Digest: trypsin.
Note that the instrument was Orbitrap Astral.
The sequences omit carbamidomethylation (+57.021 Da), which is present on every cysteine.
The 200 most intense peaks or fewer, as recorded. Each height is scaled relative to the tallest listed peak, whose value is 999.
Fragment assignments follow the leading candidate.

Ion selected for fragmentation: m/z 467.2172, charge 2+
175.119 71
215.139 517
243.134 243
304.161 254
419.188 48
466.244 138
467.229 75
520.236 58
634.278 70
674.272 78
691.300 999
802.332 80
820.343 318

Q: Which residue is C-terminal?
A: Arginine [R].

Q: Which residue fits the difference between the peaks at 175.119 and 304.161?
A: A difference of 129.042 is observed; it matches glutamate (E), residue mass 129.043.

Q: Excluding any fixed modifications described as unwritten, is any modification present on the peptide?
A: Modifications to report: none.

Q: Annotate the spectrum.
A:
  175.119 y1
  304.161 y2
  419.188 y3
  520.236 y4
  634.278 y5
  691.300 y6
  820.343 y7
  243.134 b2
  674.272 y6-NH3
  802.332 y7-H2O
  215.139 a2

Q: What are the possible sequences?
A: LEGNTDER
Confidence: 99%
Not ruled out: none in contention

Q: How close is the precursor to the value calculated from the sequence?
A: Taking 467.2172 as the calculated m/z, the error equals -0.1 ppm.